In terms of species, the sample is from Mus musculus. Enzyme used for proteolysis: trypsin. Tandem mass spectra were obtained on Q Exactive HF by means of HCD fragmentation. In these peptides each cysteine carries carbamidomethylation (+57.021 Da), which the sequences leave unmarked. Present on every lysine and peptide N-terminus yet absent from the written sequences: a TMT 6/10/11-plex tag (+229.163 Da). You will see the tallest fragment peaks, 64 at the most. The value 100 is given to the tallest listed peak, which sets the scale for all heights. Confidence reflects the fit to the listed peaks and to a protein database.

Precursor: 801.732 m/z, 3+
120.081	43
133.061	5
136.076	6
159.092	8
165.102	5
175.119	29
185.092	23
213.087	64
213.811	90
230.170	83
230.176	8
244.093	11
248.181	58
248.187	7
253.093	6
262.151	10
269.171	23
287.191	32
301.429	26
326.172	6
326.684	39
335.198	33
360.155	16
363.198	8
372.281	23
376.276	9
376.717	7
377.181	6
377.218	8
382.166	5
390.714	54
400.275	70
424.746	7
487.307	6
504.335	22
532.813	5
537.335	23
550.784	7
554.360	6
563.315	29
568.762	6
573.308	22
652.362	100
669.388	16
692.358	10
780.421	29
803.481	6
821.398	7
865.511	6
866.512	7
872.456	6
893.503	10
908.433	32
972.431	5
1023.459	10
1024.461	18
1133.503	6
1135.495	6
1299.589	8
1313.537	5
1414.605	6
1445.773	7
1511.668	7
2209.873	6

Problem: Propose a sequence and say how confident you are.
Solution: GIHDQLPDFQDSEETVTSR 90%

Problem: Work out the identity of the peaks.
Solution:
652.362,b4
230.170,whole tag
400.275,b2
213.087,internal PD
390.714,b5²⁺
120.081,imm F
326.684,b4²⁺
908.433,y8
287.191,b1
780.421,b5
175.119,y1
563.315,y5
372.281,a2
537.335,b3
185.092,internal PD-CO
269.171,b3²⁺
360.155,internal PDF
244.093,internal DQ
893.503,b6
262.151,y2
692.358,y6
1023.459,y9
363.198,y3
821.398,y7
866.512,a6 13C
865.511,a6
1133.503,y10-H2O
253.093,internal HD
326.172,internal LPD

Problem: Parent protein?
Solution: Cytoplasmic polyadenylation element-binding protein 1 (Cpeb1, P70166), residues 57 to 75.